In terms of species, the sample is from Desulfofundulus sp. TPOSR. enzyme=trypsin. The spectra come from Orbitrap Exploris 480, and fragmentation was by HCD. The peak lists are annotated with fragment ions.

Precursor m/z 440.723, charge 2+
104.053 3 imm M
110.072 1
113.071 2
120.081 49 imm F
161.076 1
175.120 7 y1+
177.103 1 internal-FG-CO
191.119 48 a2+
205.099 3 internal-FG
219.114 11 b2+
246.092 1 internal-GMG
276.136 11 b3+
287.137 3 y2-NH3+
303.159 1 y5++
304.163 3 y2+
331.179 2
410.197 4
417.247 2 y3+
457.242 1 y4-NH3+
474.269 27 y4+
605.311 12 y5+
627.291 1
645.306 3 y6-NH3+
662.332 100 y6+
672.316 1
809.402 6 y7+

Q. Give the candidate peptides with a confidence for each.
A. AFGMGIER, 0.99

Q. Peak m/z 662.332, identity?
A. m/z 662.332 is assigned as y6+, that is, the last 6 residues (GMGIER), charge 1+.